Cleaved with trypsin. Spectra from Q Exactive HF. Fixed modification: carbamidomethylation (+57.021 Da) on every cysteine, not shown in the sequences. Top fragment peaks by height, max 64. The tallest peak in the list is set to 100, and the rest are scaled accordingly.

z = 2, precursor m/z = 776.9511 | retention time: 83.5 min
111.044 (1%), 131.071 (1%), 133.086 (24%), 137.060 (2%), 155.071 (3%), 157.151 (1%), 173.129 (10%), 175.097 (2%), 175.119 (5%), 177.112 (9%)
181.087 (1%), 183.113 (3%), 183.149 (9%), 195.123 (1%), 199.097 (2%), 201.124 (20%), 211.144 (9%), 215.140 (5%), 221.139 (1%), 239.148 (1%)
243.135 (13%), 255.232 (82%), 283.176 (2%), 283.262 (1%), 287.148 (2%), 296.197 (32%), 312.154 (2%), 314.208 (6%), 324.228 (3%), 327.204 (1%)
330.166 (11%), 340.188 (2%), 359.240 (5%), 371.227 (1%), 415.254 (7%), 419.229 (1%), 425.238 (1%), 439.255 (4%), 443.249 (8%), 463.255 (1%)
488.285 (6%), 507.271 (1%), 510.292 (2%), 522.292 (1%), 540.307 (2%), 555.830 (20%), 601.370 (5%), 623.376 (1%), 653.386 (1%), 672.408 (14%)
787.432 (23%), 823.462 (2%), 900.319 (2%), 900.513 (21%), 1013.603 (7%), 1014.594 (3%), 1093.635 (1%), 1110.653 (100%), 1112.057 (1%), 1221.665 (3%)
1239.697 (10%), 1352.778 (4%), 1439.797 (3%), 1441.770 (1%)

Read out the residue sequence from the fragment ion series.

Precursor neutral mass is 1551.888 Da (m/z 776.9511, charge state 2+).

y series from the C-terminal end, starting value H2O + H+ (19.018):
y1 175.119: +156.101 = R
y3 359.240: +184.121 = a mass that would fit A + L/I
y4 488.285: +129.045 = E
y5 601.370: +113.085 = L/I
y6 672.408: +71.038 = A
y7 787.432: +115.024 = D
y8 900.513: +113.081 = L/I
y9 1013.603: +113.090 = L/I
y10 1110.653: +97.050 = P
y11 1239.697: +129.044 = E
y12 1352.778: +113.081 = L/I
y13 1439.797: +87.019 = S
Remaining mass between the last y ion and MH+: 113.10 = L/I

b ladder, starting at 1.007 for a proton, read from the N-terminus:
b2 201.124: +200.117 = a mass that would fit L/I + S, or T + V
b3 314.208: +113.084 = L/I
b4 443.249: +129.041 = E
b5 540.307: +97.058 = P
b6 653.386: +113.079 = L/I

So far the sequence reads LSLEPLLDALE<184.121>R, with masses in place of the unread parts. I and L are not distinguished.

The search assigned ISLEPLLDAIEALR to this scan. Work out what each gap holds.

AL weighs 184.121, for the gap of 184.121.
Total: 1551.887 Da calculated, 1551.888 Da from the precursor.

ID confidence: confident
Marked peaks: y1 175.119 | y3 359.240 | y4 488.285 | y5 601.370 | y6 672.408 | y7 787.432 | y8 900.513 | y9 1013.603 | y10 1110.653 | y10++ 555.830 | y11 1239.697 | y12 1352.778 | y13 1439.797 | b2 201.124 | b3 314.208 | b4 443.249 | b5 540.307 | b6 653.386 | y10-NH3 1093.635 | b2-H2O 183.113 | b3-H2O 296.197 | b4-H2O 425.238 | b5-H2O 522.292 | a2 173.129 | a4 415.254 | int(PL-CO) 183.149 | int(PL) 211.144 | int(LE-CO) 215.140 | int(LE) 243.135 | int(SLE-H2O) 312.154 | int(PLL) 324.228 | int(SLE) 330.166 | int(LEP) 340.188 | int(PLLD) 439.255 | int(PLLDA) 510.292 | int(PLLDAI) 623.376